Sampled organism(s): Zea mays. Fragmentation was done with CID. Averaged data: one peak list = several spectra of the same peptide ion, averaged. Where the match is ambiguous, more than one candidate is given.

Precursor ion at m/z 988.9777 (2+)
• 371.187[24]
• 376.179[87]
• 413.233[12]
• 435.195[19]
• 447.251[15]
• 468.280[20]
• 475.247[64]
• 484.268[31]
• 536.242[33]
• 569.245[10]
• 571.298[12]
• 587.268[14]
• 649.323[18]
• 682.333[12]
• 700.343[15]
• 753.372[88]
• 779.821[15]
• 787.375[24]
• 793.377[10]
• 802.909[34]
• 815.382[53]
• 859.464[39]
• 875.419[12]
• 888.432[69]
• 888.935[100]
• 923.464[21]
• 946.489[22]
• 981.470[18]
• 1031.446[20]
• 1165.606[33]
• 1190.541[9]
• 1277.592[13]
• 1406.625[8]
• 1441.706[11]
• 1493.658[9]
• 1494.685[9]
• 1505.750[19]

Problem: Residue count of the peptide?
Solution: It contains 18 residues.

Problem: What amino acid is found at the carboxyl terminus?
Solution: K (lysine).

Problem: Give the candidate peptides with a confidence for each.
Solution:
1) AADLLSESDESPLLTQC[+57.0215]K - 0.99

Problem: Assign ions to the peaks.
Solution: 371.187 = b4, 413.233 = internal ADLL, 435.195 = y3, 484.268 = b5, 536.242 = y4, 571.298 = b6, 587.268 = y10-NH3++, 649.323 = y5, 682.333 = b7-H2O, 700.343 = b7, 787.375 = b8, 859.464 = y7, 946.489 = y8, 1031.446 = b10, 1190.541 = y10, 1277.592 = y11, 1406.625 = y12, 1441.706 = b14, 1493.658 = y13, 1494.685 = y13 13C

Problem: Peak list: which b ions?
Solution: b4, b5, b6, b7, b8, b10 and b14.

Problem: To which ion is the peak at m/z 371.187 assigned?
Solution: That peak, m/z 371.187, is b4: the first 4 residues (AADL), charge 1+.

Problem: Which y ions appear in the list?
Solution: y3, y4, y5, y7, y8, y10, y11, y12 and y13.